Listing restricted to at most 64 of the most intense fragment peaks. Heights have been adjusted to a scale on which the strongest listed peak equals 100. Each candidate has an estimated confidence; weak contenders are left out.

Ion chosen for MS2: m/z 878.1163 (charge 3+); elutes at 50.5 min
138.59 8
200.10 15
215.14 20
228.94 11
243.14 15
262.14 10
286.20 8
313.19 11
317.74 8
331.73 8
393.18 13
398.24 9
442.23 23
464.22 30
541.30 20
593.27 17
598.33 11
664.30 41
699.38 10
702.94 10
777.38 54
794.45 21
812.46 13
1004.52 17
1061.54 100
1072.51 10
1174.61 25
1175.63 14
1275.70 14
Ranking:
* EIAQVGTISANSDATIGNIIAEAMN[Deamidated]K 98%
Mods: deamidation on N25
Theoretical neutral mass: 2631.3062 Da
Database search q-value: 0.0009
Measured neutral mass: 2631.327 Da
Annotation:
200.10: int(AQ)
215.14: a2+
243.14: b2+
262.14: y2+
313.19: int(IAQ)
393.18: y3+
398.24: int(IGNI)
442.23: b4+
464.22: y4+
541.30: b5+
593.27: y5+
598.33: b6+
664.30: y6+
699.38: b7+
777.38: y7+
794.45: b8-H2O+
812.46: b8+
1004.52: y9+
1061.54: y10+
1174.61: y11+

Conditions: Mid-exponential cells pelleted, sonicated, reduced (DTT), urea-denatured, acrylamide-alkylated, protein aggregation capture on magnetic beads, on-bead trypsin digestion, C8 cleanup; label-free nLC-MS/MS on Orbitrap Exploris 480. Proteins were proteolysed with trypsin. Run on Orbitrap Exploris 480, fragmented with HCD.